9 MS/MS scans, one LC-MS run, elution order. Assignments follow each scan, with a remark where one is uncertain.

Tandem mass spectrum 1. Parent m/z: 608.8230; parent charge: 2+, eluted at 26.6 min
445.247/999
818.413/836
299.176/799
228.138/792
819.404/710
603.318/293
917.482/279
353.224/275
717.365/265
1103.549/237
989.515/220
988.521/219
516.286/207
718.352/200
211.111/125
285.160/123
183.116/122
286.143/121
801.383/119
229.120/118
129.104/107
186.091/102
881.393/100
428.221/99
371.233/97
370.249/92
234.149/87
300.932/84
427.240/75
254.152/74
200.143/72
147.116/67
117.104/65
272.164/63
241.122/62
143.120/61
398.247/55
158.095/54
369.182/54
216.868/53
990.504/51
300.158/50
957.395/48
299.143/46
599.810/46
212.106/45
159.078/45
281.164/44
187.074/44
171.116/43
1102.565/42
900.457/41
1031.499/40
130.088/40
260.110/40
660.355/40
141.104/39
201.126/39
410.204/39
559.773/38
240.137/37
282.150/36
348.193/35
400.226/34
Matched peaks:
  147.116 y1
  234.149 y2
  348.193 y3
  445.247 y4
  516.286 y5
  603.318 y6
  717.365 y7
  818.413 y8
  917.482 y9
  988.521 y10
  1102.565 y11
  228.138 b2
  299.176 b3
  398.247 b4
  129.104 y1-H2O
  130.088 y1-NH3
  427.240 y4-H2O
  428.221 y4-NH3
  801.383 y8-NH3
  900.457 y9-NH3
  211.111 b2-NH3
  281.164 b3-H2O
  282.150 b3-NH3
  200.143 a2
  370.249 a4
  599.810 precursor-NH3 2+
  143.120 int AV-CO
  158.095 int NA-CO
  159.078 int SA
  171.116 int AV
  183.116 int VT-H2O
  186.091 int NA
  201.126 int VT
  212.106 int PN
  254.152 int AVT-H2O
  272.164 int AVT
  285.160 int NAV
Best hit: INAVTNSAPNSK with an M+1 precursor
Probability correct: 0.75
Runners-up: INAVTN(deam)SAPNSK, 0.15
Organism: Brochothrix thermosphacta

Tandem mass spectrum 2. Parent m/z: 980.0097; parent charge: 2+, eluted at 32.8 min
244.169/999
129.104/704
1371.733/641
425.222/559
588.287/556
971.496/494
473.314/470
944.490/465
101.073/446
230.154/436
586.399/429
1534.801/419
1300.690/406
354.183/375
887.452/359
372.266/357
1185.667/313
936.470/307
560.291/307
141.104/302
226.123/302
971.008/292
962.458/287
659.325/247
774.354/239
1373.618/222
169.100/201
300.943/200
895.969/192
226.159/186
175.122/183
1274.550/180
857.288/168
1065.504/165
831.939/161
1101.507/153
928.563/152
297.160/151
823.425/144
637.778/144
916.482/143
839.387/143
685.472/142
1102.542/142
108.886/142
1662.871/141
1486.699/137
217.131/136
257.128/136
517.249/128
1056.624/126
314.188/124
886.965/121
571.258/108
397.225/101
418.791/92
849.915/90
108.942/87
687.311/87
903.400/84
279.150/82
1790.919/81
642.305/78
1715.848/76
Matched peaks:
  244.169 y2
  372.266 y3
  473.314 y4
  586.399 y5
  685.472 y6
  928.563 y8
  1056.624 y9
  1185.667 y10
  1300.690 y11
  1371.733 y12
  1534.801 y13
  1662.871 y14
  831.939 y14 2+
  1790.919 y15
  895.969 y15 2+
  944.490 y16 2+
  169.100 b2
  297.160 b3
  425.222 b4
  588.287 b5
  659.325 b6
  774.354 b7
  903.400 b8
  1274.550 b11
  1373.618 b12
  1486.699 b13
  1715.848 b15
  129.104 y1-H2O
  226.159 y2-H2O
  823.425 y14-NH3 2+
  886.965 y15-H2O 2+
  887.452 y15-NH3 2+
  279.150 b3-H2O
  571.258 b5-NH3
  849.915 b15-NH3 2+
  141.104 a2
  397.225 a4
  560.291 a5
  971.008 precursor-H2O 2+
  971.496 precursor-NH3 2+
  226.123 int PQ
  230.154 int TK
  257.128 int QQ
  354.183 int PQQ
  517.249 int PQQY
  101.073 Imm-Q
Best hit: APQQYADEQNEVITKPK
Probability correct: 0.99
Runners-up: none close
Calculated mass: 1957.9745 Da | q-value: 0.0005 | Organism: Brochothrix thermosphacta

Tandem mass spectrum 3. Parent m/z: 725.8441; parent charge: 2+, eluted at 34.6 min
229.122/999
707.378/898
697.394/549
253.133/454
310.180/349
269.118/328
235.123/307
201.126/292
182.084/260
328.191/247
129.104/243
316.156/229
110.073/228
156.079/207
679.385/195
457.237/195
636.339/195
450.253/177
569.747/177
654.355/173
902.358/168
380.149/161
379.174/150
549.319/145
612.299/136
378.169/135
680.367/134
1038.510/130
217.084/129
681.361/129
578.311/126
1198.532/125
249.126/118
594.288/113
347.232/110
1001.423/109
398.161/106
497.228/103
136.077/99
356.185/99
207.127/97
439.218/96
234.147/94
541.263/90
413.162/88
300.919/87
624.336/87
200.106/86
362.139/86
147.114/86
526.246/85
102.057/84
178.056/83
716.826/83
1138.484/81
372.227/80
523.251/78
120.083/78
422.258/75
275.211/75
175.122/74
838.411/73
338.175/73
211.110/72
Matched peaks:
  156.079 y1
  253.133 y2
  413.162 y3
  902.358 y7
  1001.423 y8
  1138.484 y9
  569.747 y9 2+
  200.106 b3
  450.253 b5
  549.319 b6
  1038.510 b10
  1198.532 b11
  235.123 y2-H2O
  422.258 a5
  716.826 precursor-H2O 2+
  102.057 Imm-E
  110.073 Imm-H
Best hit: AAGIHVTC(cam)EVC(cam)PH
Probability correct: 0.99
Runners-up: none close
Calculated mass: 1449.6493 Da | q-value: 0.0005 | Organism: Brochothrix thermosphacta

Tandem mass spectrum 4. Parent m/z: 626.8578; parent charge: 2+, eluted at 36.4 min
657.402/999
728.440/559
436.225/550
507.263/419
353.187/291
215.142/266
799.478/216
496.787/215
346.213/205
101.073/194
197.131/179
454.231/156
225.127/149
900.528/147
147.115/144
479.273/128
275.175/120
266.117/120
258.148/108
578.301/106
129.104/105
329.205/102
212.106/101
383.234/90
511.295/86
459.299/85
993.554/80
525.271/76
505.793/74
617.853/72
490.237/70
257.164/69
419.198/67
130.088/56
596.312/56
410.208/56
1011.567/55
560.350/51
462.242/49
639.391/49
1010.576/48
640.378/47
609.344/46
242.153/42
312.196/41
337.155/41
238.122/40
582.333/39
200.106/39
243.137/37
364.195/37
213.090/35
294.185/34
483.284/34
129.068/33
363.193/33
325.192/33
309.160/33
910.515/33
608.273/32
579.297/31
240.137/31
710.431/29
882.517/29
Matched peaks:
  147.115 y1
  275.175 y2
  346.213 y3
  459.299 y4
  560.350 y5
  657.402 y6
  329.205 y6 2+
  728.440 y7
  799.478 y8
  900.528 y9
  225.127 b2
  353.187 b3
  454.231 b4
  525.271 b5
  596.312 b6
  129.104 y1-H2O
  130.088 y1-NH3
  257.164 y2-H2O
  258.148 y2-NH3
  639.391 y6-H2O
  640.378 y6-NH3
  710.431 y7-H2O
  882.517 y9-H2O
  1010.576 y10-H2O
  1011.567 y10-NH3
  505.793 y10-H2O 2+
  436.225 b4-H2O
  507.263 b5-H2O
  578.301 b6-H2O
  197.131 a2
  325.192 a3
  617.853 precursor-H2O 2+
  200.106 int AQ
  215.142 int TL
  240.137 int AAP
  242.153 int LQ
  294.185 int PTL-H2O
  312.196 int PTL
  383.234 int APTL
  511.295 int PTLAQ
  101.073 Imm-Q
Best hit: (pyro)-ELQTAAPTLAQK
Probability correct: 0.70
Runners-up: none close

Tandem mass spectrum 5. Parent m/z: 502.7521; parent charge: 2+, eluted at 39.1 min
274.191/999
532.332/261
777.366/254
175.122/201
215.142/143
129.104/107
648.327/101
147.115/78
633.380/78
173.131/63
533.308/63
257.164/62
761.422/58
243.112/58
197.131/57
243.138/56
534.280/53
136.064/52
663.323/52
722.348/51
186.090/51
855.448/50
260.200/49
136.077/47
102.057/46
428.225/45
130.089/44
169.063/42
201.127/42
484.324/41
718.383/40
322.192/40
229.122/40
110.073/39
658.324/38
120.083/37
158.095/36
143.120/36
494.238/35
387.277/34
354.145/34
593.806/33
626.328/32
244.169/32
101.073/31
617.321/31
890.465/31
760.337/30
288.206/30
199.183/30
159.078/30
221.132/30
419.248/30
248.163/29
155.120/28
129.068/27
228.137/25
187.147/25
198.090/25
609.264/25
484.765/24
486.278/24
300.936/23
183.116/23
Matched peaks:
  175.122 y1
  288.206 y2
  419.248 y3
  534.280 y4
  663.323 y5
  777.366 y6
  228.137 b3
  158.095 y1-NH3
  760.337 y6-NH3
  494.238 precursor-NH3 2+
  102.057 Imm-E
Best hit: GGINEN(deam)MIR
Probability correct: 0.99
Runners-up: none close
Calculated mass: 1003.4757 Da | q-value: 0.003 | Organism: Brochothrix thermosphacta

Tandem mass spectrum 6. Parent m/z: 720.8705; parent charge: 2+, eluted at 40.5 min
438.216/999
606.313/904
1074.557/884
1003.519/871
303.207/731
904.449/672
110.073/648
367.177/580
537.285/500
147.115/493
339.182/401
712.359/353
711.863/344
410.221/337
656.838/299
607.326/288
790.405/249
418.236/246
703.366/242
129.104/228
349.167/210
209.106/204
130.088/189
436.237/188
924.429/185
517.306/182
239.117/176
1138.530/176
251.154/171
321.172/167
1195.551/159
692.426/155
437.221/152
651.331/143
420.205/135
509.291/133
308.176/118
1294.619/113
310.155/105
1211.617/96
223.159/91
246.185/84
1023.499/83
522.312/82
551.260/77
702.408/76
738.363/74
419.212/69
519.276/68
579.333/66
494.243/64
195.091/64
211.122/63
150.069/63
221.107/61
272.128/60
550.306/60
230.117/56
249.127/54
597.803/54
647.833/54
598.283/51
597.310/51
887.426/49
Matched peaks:
  147.115 y1
  246.185 y2
  303.207 y3
  418.236 y4
  517.306 y5
  703.366 y7
  790.405 y8
  904.449 y9
  1003.519 y10
  1074.557 y11
  1211.617 y12
  606.313 y12 2+
  656.838 y13 2+
  230.117 b3
  367.177 b4
  438.216 b5
  537.285 b6
  651.331 b7
  738.363 b8
  924.429 b10
  1023.499 b11
  1138.530 b12
  1195.551 b13
  598.283 b13 2+
  1294.619 b14
  129.104 y1-H2O
  130.088 y1-NH3
  887.426 y9-NH3
  597.310 y12-H2O 2+
  597.803 y12-NH3 2+
  647.833 y13-H2O 2+
  349.167 b4-H2O
  420.205 b5-H2O
  519.276 b6-H2O
  339.182 a4
  410.221 a5
  509.291 a6
  711.863 precursor-H2O 2+
  712.359 precursor-NH3 2+
  209.106 int HA
  211.122 int TH-CO
  221.107 int TH-H2O
  239.117 int TH
  272.128 int VDG
  308.176 int HAV
  310.155 int ATH
  110.073 Imm-H
Best hit: GATHAVNSGEVDGVK
Probability correct: 0.99
Runners-up: none close
Calculated mass: 1439.7005 Da | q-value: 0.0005 | Organism: Brochothrix thermosphacta

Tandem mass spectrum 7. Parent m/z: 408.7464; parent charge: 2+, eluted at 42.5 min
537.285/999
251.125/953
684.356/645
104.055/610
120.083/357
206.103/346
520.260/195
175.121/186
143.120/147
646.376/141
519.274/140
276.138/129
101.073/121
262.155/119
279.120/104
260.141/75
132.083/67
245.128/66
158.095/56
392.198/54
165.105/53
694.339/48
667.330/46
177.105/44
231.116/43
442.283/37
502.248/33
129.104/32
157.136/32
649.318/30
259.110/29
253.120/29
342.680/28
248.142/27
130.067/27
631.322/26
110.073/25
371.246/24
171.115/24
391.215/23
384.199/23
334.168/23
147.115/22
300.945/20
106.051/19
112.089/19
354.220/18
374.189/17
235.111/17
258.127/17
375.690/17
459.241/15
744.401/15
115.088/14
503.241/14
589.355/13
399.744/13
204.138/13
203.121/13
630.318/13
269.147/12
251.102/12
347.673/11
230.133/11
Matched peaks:
  175.121 y1
  371.246 y3
  442.283 y4
  589.355 y5
  646.376 y6
  171.115 b2
  158.095 y1-NH3
  354.220 y3-NH3
  143.120 a2
  399.744 precursor-H2O 2+
  112.089 Imm-R-NH3
  120.083 Imm-F
Best hit: GIGFAPVR
Probability correct: 0.80
Runners-up: none close

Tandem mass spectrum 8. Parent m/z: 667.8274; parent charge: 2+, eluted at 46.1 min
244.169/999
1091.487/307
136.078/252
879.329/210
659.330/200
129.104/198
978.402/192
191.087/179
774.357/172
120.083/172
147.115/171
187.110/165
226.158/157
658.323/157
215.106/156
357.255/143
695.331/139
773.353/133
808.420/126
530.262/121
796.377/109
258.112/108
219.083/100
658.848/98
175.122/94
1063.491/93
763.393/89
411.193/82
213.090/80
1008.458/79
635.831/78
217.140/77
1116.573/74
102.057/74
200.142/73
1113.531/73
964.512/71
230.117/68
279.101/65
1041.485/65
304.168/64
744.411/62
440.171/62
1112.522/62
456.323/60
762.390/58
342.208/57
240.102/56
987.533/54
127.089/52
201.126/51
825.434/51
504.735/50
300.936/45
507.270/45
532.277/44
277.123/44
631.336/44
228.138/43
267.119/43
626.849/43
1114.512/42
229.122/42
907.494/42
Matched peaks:
  147.115 y1
  244.169 y2
  357.255 y3
  456.323 y4
  987.533 y9
  1116.573 y10
  219.083 b2
  879.329 b8
  978.402 b9
  1091.487 b10
  129.104 y1-H2O
  226.158 y2-H2O
  191.087 a2
  1063.491 a10
  635.831 precursor-CH4SO 2+
  342.208 int EVL
  102.057 Imm-E
  120.083 Imm-F
Best hit: M(ox)AED(-h2o)GTFEVLPK
Probability correct: 0.35
Runners-up: M(ox)AEDGT(-h2o)FEVLPK, 0.30; M(ox)AEDGTFE(-h2o)VLPK, 0.20
Organism: Brochothrix thermosphacta

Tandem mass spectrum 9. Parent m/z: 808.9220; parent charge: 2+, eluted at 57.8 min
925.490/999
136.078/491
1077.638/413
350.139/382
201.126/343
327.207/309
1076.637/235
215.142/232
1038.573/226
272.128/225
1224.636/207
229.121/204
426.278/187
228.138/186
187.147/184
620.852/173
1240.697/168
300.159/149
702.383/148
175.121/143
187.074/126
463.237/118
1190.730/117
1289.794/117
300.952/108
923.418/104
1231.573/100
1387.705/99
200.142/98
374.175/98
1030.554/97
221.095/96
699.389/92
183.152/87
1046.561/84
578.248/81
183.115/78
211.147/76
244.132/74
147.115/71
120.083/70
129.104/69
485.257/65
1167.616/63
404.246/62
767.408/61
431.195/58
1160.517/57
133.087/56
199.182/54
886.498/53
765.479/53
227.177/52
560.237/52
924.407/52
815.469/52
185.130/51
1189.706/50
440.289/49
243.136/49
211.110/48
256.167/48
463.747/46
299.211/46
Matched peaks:
  175.121 y1
  485.257 y3
  699.389 y5
  925.490 y7
  1038.573 y8
  1167.616 y9
  1224.636 y10
  1387.705 y11
  229.121 b2
  578.248 b5
  211.110 b2-H2O
  374.175 b3-H2O
  431.195 b4-H2O
  560.237 b5-H2O
  201.126 a2
  300.159 int GEL
  350.139 int YGE
  120.083 Imm-F
  136.078 Imm-Y
Best hit: EVYGELPETLFYR with an M+1 precursor
Probability correct: 0.99
Runners-up: none close
Calculated mass: 1614.7930 Da | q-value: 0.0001 | Organism: Brochothrix thermosphacta

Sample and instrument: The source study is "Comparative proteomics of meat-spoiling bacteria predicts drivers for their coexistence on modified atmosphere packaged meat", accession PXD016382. The sample: material: bacterial cells; medium: meat simulation medium; time: exponential growth phase. Protease used: trypsin. Fragmentation by HCD; spectra measured on Q Exactive HF-X.